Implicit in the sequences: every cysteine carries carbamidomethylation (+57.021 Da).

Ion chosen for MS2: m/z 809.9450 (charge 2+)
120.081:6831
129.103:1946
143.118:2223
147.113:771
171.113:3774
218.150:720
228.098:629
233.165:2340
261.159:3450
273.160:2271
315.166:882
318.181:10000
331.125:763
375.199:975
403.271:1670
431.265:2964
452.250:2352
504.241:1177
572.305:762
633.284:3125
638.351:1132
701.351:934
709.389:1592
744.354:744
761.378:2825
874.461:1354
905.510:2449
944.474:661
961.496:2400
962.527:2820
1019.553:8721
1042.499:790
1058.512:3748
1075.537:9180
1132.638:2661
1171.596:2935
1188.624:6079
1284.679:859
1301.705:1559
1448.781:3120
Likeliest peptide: AVFLINSLKEENNK, high
Chemical formula: C72H119N19O23 | Calculated mass: 1617.8726 Da | Precursor mass error: +1.7 ppm | Backbone bonds with an ion: 12 of 13 | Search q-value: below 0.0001 | Source protein: Cell division protein ZapB (FUT82_02840, A0A0B7GXT1) | Precursor neutral mass: 1617.875 Da | Order not fixed by the main ion series: A1-V2
Fragment ions:
120.08: imm F
129.10: y1-H2O
143.12: a2
147.11: y1
171.11: b2
261.16: y2
315.17: INS internal
318.18: b3
375.20: y3
403.27: a4
431.27: b4
504.24: y4
633.28: y5
744.35: y6-NH3
761.38: y6
874.46: y7
944.47: y8-NH3
961.50: y8
1058.51: y9-NH3
1075.54: y9
1171.60: y10-NH3
1188.62: y10
1284.68: y11-NH3
1301.71: y11
1448.78: y12
Apparently also in the isolation window: GTSDQLGGPVASVYAAK/2 at m/z 810.92, with y2 218.15, y4 452.25, y6 638.35, y7 709.39, y9 905.51, y10 962.53, y11 1019.55, y12 1132.64

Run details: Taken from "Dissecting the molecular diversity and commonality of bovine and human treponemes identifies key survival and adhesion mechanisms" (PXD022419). Conditions of this sample: organism: Treponema phagedenis; material: cell pellet. Protein digestion was performed with trypsin. Data were collected on Q Exactive.